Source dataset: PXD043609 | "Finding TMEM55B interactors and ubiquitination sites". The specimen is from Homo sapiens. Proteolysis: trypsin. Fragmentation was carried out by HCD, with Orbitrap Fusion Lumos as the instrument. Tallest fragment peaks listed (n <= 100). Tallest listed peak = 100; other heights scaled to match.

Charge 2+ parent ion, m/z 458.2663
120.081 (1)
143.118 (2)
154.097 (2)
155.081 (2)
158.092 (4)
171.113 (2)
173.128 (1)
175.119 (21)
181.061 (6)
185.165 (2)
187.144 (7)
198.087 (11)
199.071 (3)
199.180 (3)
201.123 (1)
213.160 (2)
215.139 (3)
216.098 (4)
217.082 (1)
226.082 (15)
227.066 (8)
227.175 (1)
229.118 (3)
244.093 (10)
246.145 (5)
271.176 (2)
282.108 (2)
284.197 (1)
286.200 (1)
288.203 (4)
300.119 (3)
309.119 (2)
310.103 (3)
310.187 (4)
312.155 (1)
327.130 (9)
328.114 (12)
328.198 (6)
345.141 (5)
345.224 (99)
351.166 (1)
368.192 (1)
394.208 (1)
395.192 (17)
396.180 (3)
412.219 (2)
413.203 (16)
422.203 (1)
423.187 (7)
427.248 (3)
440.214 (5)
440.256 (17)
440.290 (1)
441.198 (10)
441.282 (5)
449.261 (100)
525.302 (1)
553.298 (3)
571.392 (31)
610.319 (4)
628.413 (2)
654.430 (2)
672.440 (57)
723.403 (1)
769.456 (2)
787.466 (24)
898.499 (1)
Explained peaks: y1 = 175.119; y2 = 288.203; y3 = 345.224; y5 = 571.392; y5 2+ = 286.200; y6 = 672.440; y7 = 787.466; b2 = 244.093; b3 = 345.141; y1-NH3 = 158.092; y2-NH3 = 271.176; y3-NH3 = 328.198; y4-NH3 = 441.282; y6-H2O = 654.430; y7-H2O = 769.456; b2-H2O = 226.082; b2-NH3 = 227.066; b3-H2O = 327.130; b3-NH3 = 328.114; b4-H2O = 440.214; b4-NH3 = 441.198; b5-H2O = 553.298; b6-H2O = 610.319; b7-H2O = 723.403; a2 = 216.098; p-H2O 2+ = 449.261; int(IG-CO) = 143.118; int(IG) = 171.113; int(TL-CO) = 187.144; int(DT-H2O) = 199.071; int(LI-CO) = 199.180; int(TL) = 215.139; int(DT) = 217.082; int(LI) = 227.175; int(LIG) = 284.197
Proposed peptide: QDTLIGLR - confident
Chemical formula: C39H70N12O13
Calculated mass: 914.5185 Da
Share of listed intensity explained: 79%
Bonds covered: 6 of 7
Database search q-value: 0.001
Protein's organism: Homo sapiens
Neutral mass: 914.518 Da
Order taken from the database: none